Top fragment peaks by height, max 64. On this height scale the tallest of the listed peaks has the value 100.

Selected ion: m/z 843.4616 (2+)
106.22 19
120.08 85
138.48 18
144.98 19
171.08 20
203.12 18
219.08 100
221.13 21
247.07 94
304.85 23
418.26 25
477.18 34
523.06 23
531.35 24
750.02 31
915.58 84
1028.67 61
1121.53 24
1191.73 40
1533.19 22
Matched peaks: y4 = 418.26, y5 = 531.35, y9 = 915.58, y10 = 1028.67, y11 = 1191.73, b2 = 247.07, b4-H2O = 477.18, a2 = 219.08, imm F = 120.08
Matches: {"DMFTYLSALILLTGK": "90%"}
Modified residues: none; Calculated monoisotopic mass: 1684.9110 Da; Explained intensity: 70%; Protein match: Uncharacterized protein YeaA (yeaA, O34803); Location: 112-126; Organism: Bacillus subtilis

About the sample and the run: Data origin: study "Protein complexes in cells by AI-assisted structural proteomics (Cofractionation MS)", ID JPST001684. organism=Bacillus subtilis subsp. subtilis str. 168. Experimental condition: strain: 168. Protease: trypsin. The instrument in this experiment was Q Exactive.